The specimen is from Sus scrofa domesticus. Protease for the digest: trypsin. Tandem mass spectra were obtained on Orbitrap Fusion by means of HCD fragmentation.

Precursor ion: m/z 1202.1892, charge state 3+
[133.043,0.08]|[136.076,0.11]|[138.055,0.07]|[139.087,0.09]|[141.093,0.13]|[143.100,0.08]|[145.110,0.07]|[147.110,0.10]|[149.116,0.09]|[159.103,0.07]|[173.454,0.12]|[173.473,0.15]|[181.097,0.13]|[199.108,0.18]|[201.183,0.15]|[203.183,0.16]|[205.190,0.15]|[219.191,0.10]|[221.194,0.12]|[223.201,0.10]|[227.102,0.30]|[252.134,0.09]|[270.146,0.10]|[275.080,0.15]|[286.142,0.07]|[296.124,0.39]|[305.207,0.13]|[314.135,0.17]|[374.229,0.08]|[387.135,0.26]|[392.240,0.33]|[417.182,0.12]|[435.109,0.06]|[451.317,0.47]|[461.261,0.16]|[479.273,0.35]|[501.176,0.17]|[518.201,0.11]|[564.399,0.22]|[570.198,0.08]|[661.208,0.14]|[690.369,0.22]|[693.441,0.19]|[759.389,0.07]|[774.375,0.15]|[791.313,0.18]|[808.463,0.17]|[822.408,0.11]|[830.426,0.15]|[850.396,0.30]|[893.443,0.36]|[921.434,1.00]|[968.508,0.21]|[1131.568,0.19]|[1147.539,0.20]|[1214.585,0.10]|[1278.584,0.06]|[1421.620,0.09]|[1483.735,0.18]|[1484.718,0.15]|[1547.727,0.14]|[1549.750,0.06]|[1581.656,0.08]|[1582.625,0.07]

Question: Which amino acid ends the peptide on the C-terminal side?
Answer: Lysine (K)

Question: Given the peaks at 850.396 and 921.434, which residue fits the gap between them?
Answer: The spacing of 71.038 matches alanine (A), whose residue mass is 71.037.

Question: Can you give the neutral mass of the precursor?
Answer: In daltons, 3603.546, from (m/z − 1.00728) × 3.

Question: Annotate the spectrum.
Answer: 133.043 -> immonium C(cam); 136.076 -> immonium Y; 181.097 -> internal PT-H2O; 199.108 -> internal PT; 227.102 -> internal PE; 252.134 -> internal PTA-H2O; 270.146 -> internal PTA; 275.080 -> internal NC[Carbamidomethyl]; 296.124 -> internal PES-H2O; 314.135 -> internal PES; 392.240 -> b1; 417.182 -> internal PTAM[Oxidation]; 435.109 -> internal C[Carbamidomethyl]NC[Carbamidomethyl]; 451.317 -> y1; 461.261 -> b2-H2O; 479.273 -> b2; 501.176 -> internal PEC[Carbamidomethyl]N; 564.399 -> y2; 661.208 -> internal PEC[Carbamidomethyl]NC[Carbamidomethyl]; 690.369 -> b4; 693.441 -> y3; 774.375 -> y10^2; 808.463 -> y4; 822.408 -> a5; 850.396 -> b5; 893.443 -> a6; 921.434 -> b6; 968.508 -> y5; 1131.568 -> y6; 1147.539 -> b8; 1278.584 -> y7; 1421.620 -> b10; 1483.735 -> y10-CH4SO; 1547.727 -> y10; 1581.656 -> b11

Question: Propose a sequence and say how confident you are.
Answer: [iTRAQ8plex]-SSPNC[Carbamidomethyl]APEC[Carbamidomethyl]NC[Carbamidomethyl]PESYPTAM[Oxidation]YC[Carbamidomethyl]DELK[iTRAQ8plex]
Reliability: 99%

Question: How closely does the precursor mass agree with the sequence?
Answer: Referenced to the computed m/z of 1202.1921, the error is -2.4 ppm.

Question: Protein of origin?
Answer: Lumican (LUM, A0A8D1H059), residues 45 to 69 (not unique: other genes encoding it, 3).

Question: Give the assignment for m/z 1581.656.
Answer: m/z 1581.656 corresponds to b11, i.e. the first 11 residues (SSPNCAPECNC), charge 1+.

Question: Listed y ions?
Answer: y1, y2, y3, y4, y5, y6, y7 and y10.